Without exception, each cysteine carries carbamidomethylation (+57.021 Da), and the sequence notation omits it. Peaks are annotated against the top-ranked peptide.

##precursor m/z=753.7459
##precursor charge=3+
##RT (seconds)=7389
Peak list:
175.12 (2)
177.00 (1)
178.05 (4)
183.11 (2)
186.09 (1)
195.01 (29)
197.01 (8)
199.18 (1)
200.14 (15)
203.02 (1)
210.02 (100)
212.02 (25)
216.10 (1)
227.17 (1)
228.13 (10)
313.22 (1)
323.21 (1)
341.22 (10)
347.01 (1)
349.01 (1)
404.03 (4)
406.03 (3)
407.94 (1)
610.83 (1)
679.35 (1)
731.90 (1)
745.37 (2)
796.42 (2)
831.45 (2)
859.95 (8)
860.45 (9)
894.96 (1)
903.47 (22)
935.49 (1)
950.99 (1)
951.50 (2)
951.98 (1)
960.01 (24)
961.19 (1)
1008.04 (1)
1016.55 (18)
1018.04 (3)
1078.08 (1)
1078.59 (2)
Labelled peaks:
| m/z | ion |
|---|---|
| 175.12 | y1 +R |
| 679.35 | y5 |
| 610.83 | y10^2 |
| 731.90 | y12^2 +LE |
| 831.45 | y14^2 +AQ |
| 859.95 | y15^2 +G |
| 903.47 | y16^2 +S |
| 960.01 | y17^2 +L |
| 1016.55 | y18^2 +L |
| 228.13 | b2 +NL |
| 341.22 | b3 +L |
| 894.96 | y16-NH3^2 |
| 950.99 | y17-H2O^2 |
| 951.50 | y17-NH3^2 |
| 1008.04 | y18-NH3^2 |
| 323.21 | b3-H2O |
| 200.14 | a2 |
| 313.22 | a3 |
| 216.10 | internal SGA |
| 860.45 | y15^2 isotope |
Rank 1: NLLLSGAQLEASRNIVQNYR
P(correct): 90%
Modifications: none
Formula: C97H163N31O31
Theoretical neutral mass: 2258.2131 Da
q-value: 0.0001
Protein match: Sideroflexin-3 (SFXN3, Q9BWM7)
Protein positions: 35-54
Organism: Homo sapiens
Measured neutral mass: 2258.216 Da
Stretches of unproven order: N1-L2, A7-Q8, L9-E10, A11-I15, V16-Y19

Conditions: Species listed for the study: Homo sapiens and Mus musculus. Proteins were subjected to digestion with trypsin. Instrument | Q Exactive.